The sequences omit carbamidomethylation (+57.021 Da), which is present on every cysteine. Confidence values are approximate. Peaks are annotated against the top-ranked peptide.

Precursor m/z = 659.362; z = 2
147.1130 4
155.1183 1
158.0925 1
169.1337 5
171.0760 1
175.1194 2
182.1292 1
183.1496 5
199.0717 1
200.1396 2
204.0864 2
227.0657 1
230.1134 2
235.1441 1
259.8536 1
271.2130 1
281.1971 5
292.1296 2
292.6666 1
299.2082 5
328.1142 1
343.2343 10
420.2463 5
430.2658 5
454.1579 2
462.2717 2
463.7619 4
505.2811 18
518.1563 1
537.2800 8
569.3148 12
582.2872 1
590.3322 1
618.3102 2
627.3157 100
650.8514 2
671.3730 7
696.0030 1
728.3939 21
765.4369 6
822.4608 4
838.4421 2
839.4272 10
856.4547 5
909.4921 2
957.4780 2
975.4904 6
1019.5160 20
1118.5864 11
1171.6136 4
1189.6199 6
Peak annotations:
m/z 147.1130: y1 +K
m/z 343.2343: y3 +PV
m/z 430.2658: y4 +S
m/z 671.3730: y7 +PGS
m/z 728.3939: y8 +G
m/z 856.4547: y9 +Q
m/z 1019.5160: y10 +Y
m/z 1118.5864: y11 +V
m/z 1189.6199: y12 +A
m/z 200.1396: b2 +KA
m/z 299.2082: b3 +V
m/z 462.2717: b4 +Y
m/z 590.3322: b5 +Q
m/z 975.4904: b10
m/z 1171.6136: b12 +PV
m/z 838.4421: y9-H2O
m/z 839.4272: y9-NH3
m/z 182.1292: b2-H2O
m/z 281.1971: b3-H2O
m/z 957.4780: b10-H2O
m/z 271.2130: a3
m/z 650.8514: precursor-NH3 2+
m/z 292.1296: int. YQ
Peptide candidates:
#1 KAVYQGPGSSPVK [99%]
Chemical formula: C59H96N16O18; Calculated monoisotopic mass: 1316.7089 Da; Share of listed intensity explained: 41%; Bond coverage: 9 of 12; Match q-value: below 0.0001; Source protein: Catechol O-methyltransferase (Comt, O88587); Location: 252-264; Order taken from the database: P7-S9, P11-V12

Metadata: The samples were not digested with a protease. Acquisition was done on Q Exactive.